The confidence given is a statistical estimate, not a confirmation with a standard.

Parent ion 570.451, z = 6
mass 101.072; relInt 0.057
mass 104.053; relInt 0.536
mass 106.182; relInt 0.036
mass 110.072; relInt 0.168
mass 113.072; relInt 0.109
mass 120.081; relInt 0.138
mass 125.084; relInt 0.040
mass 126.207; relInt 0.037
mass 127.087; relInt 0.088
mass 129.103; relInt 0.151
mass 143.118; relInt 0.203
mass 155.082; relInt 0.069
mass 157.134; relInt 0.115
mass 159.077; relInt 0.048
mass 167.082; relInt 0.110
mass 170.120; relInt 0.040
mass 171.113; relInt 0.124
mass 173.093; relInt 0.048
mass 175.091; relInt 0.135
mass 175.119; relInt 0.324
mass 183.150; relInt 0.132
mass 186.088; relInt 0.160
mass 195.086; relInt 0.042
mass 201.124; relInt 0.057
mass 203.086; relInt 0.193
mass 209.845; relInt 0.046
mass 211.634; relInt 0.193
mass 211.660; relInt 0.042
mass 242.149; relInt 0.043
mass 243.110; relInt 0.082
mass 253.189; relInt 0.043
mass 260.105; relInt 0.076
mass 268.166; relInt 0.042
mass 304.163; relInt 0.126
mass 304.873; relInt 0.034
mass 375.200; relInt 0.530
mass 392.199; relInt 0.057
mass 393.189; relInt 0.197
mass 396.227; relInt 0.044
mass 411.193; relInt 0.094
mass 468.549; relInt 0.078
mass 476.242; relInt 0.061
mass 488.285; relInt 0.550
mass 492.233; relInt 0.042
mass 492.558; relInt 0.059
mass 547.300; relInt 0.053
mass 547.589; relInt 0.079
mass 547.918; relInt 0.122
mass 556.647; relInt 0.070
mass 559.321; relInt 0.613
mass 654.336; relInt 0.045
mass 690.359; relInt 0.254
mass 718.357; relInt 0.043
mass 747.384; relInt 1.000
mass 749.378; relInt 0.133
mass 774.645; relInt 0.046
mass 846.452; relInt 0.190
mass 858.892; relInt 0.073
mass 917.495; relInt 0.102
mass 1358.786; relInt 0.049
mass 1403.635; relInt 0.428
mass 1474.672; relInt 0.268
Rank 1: TPGHPEFGHTAGVDATTGPLGQGIAMAVGMAIAER
Posterior probability: 90%
Competing matches: nothing close
Formula: C147H233N43O47S2 | Monoisotopic mass: 3416.6605 Da | Explained intensity: 74% | Cleavages seen: 12 of 34 | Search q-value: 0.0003 | Protein: Transketolase (tkt, P45694) | Position in protein: 98-132 | Precursor neutral mass: 3416.662 Da | Residues whose order the peaks leave open: T1-H4, P5-D14, T16-M26
Identified fragments: y7+ at 747.384 | y5+ at 559.321 | y4+ at 488.285 | immonium M at 104.053 | y3+ at 375.200 | b14+ at 1403.635 | y1+ at 175.119 | b15+ at 1474.672 | y6+ at 690.359 | b4+ at 393.189 | int AM at 203.086 | y8+ at 846.452 | immonium H at 110.072 | int GQ at 186.088 | immonium F at 120.081 | int AM-CO at 175.091 | y2+ at 304.163 | a2+ at 171.113 | y9+ at 917.495 | int PG-CO at 127.087 | int GQG at 243.110 | b14+++ at 468.549 | int GMA at 260.105 | int PG at 155.082 | immonium Q at 101.072 | int TG at 159.077 | int TA at 173.093 | int PLGQ at 396.227 | int GIA at 242.149 | b15+++ at 492.233 | int GH at 195.086 | int GPL at 268.166

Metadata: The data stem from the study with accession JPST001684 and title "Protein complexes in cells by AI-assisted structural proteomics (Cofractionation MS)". The analysed material came from Bacillus subtilis subsp. subtilis str. 168. The sample: strain: 168. Digestion: trypsin. Measured on Q Exactive.